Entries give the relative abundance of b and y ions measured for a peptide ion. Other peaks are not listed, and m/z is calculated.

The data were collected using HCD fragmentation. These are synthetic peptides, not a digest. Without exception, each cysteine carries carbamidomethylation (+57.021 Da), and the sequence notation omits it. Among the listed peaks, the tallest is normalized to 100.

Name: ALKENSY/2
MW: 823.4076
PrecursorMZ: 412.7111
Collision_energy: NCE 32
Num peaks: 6
182.081 100 y(1)
269.113 27 y(2)
383.156 35 y(3)
556.309 14 b(5)
643.341 16 b(6)
753.378 10 y(6)

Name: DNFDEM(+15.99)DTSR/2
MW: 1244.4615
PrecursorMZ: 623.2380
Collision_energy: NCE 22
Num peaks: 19
175.119 7 y(1)
230.077 100 b(2)
262.151 15 y(2)
363.199 11 y(3)
377.146 22 b(3)
377.655 2 y(6)^2+
435.169 2 y(7)^2+
478.226 23 y(4)
492.173 12 b(4)
508.703 66 y(8)^2+
565.725 9 y(9)^2+
621.215 8 b(5)
625.261 34 y(5)
754.304 40 y(6)
768.250 3 b(6)
869.331 90 y(7)
883.277 2 b(7)
984.325 1 b(8)
1016.399 50 y(8)

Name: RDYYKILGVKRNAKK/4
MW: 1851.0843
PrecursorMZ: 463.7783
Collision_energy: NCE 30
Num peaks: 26
147.113 23 y(1)
272.135 17 b(2)
275.208 3 y(2)
338.557 3 y(9)^3+
363.682 6 b(5)^2+
372.746 2 y(6)^2+
376.252 8 y(10)^3+
418.950 4 y(11)^3+
420.224 38 b(6)^2+
422.280 3 y(7)^2+
435.199 24 b(3)
450.791 52 y(8)^2+
460.288 7 y(4)
476.766 9 b(7)^2+
507.333 100 y(9)^2+
526.635 2 b(13)^3+
527.659 9 y(13)^3+
563.875 59 y(10)^2+
569.334 47 b(14)^3+
598.262 60 b(4)
616.389 2 y(5)
627.922 13 y(11)^2+
726.357 41 b(5)
744.484 3 y(6)
839.441 4 b(6)
900.574 3 y(8)

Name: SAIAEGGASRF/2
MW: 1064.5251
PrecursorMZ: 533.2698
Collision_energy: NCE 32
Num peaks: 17
159.076 18 b(2)
166.086 13 y(1)
272.160 30 b(3)
322.187 2 y(2)
343.198 9 b(4)
397.693 1 y(8)^2+
409.219 6 y(3)
454.235 1 y(9)^2+
472.240 2 b(5)
480.257 4 y(4)
537.278 14 y(5)
586.283 1 b(7)
594.299 78 y(6)
723.342 68 y(7)
794.379 100 y(8)
900.453 1 b(10)
907.463 13 y(9)

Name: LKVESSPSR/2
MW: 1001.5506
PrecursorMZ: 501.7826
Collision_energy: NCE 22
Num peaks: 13
175.119 1 y(1)
242.186 57 b(2)
341.255 14 b(3)
359.204 4 y(3)
381.193 1 y(7)^2+
445.241 24 y(8)^2+
446.236 6 y(4)
470.297 8 b(4)
533.268 16 y(5)
557.329 3 b(5)
644.361 2 b(6)
662.310 34 y(6)
761.379 100 y(7)

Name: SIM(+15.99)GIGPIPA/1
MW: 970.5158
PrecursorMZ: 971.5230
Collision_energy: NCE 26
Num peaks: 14
187.108 100 y(2)
201.123 2 b(2)
300.192 2 y(3)
348.159 14 b(3)
397.245 14 y(4)
405.180 44 b(4)
454.266 47 y(5)
518.264 50 b(5)
575.286 27 b(6)
624.372 12 y(7)
672.339 21 b(7)
771.407 9 y(8)
785.423 80 b(8)
882.475 4 b(9)

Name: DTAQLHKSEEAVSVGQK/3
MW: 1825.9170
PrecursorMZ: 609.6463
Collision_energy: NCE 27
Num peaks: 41
147.113 17 y(1)
217.082 45 b(2)
275.171 3 y(2)
288.119 9 b(3)
309.184 2 y(6)^2+
332.193 25 y(3)
397.711 4 b(7)^2+
416.178 22 b(4)
431.261 15 y(4)
441.227 10 b(8)^2+
473.746 2 y(9)^2+
505.749 28 b(9)^2+
517.262 3 y(10)^2+
518.293 74 y(5)
529.262 13 b(5)
570.270 32 b(10)^2+
581.309 46 y(11)^2+
605.789 51 b(11)^2+
617.362 51 y(6)
649.839 89 y(12)^2+
655.323 30 b(12)^2+
666.321 14 b(6)
688.399 43 y(7)
698.839 16 b(13)^2+
706.381 70 y(13)^2+
748.373 5 b(14)^2+
770.410 45 y(14)^2+
776.884 6 b(15)^2+
794.416 9 b(7)
805.928 100 y(15)^2+
817.441 30 y(8)
840.913 5 b(16)^2+
856.452 2 y(16)^2+
881.448 2 b(8)
946.484 9 y(9)
1010.490 3 b(9)
1033.516 20 y(10)
1139.533 2 b(10)
1161.611 4 y(11)
1210.570 2 b(11)
1309.638 2 b(12)

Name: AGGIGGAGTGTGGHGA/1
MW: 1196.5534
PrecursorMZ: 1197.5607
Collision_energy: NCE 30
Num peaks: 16
284.135 43 y(3)
341.157 14 y(4)
398.178 43 y(5)
499.226 37 y(6)
556.247 70 y(7)
657.295 40 y(8)
714.317 90 y(9)
785.354 32 y(10)
842.375 37 y(11)
899.397 84 y(12)
914.433 12 b(13)
1012.481 18 y(13)
1051.492 100 b(14)
1069.502 31 y(14)
1108.513 38 b(15)
1126.524 25 y(15)

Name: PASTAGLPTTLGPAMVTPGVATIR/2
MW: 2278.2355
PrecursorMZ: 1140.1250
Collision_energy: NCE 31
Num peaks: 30
169.097 10 b(2)
175.119 6 y(1)
256.129 19 b(3)
288.203 2 y(2)
357.177 8 b(4)
389.251 4 y(3)
428.214 8 b(5)
460.288 6 y(4)
485.235 18 b(6)
598.320 27 b(7)
695.372 3 b(8)
713.430 32 y(7)
814.478 18 y(8)
841.469 7 y(17)^2+
897.468 3 b(10)
898.011 1 y(18)^2+
913.547 10 y(9)
1010.552 3 b(11)
1044.587 6 y(10)
1067.573 2 b(12)
1115.624 2 y(11)
1212.677 29 y(12)
1269.698 60 y(13)
1382.782 15 y(14)
1483.830 9 y(15)
1584.878 5 y(16)
1681.931 100 y(17)
1795.015 3 y(18)
1852.036 7 y(19)
1923.073 2 y(20)

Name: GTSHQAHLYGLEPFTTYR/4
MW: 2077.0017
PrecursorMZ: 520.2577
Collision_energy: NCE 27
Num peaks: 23
175.119 3 y(1)
270.642 3 y(4)^2+
338.182 6 y(2)
360.165 5 b(7)^2+
392.703 27 y(6)^2+
416.707 6 b(8)^2+
439.230 18 y(3)
498.238 8 b(9)^2+
526.749 38 b(10)^2+
540.278 57 y(4)
542.277 1 y(9)^2+
582.263 1 b(6)
583.291 43 b(11)^2+
647.812 100 b(12)^2+
687.346 16 y(5)
696.339 14 b(13)^2+
719.322 3 b(7)
769.873 3 b(14)^2+
784.399 15 y(6)
832.406 3 b(8)
995.469 2 b(9)
1052.491 2 b(10)
1294.617 1 b(12)

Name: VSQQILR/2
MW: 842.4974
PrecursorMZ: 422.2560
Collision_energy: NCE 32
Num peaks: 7
175.119 48 y(1)
187.108 12 b(2)
288.203 19 y(2)
401.287 27 y(3)
529.346 50 y(4)
657.404 47 y(5)
744.436 100 y(6)

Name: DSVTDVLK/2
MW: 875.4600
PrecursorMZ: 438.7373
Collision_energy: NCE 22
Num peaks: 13
147.113 6 y(1)
203.066 32 b(2)
260.197 4 y(2)
302.135 4 b(3)
337.708 10 y(6)^2+
359.265 4 y(3)
381.224 5 y(7)^2+
403.182 2 b(4)
474.292 10 y(4)
575.340 100 y(5)
617.278 1 b(6)
674.408 66 y(6)
761.440 3 y(7)

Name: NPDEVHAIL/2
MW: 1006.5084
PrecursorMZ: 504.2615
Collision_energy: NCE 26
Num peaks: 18
132.102 53 y(1)
212.103 12 b(2)
245.186 48 y(2)
316.223 3 y(3)
327.130 4 b(3)
346.654 20 b(6)^2+
382.172 71 b(7)^2+
438.714 29 b(8)^2+
447.240 100 y(8)^2+
453.282 15 y(4)
456.173 4 b(4)
552.350 7 y(5)
555.241 4 b(5)
681.393 9 y(6)
692.300 8 b(6)
763.337 40 b(7)
796.420 25 y(7)
876.421 12 b(8)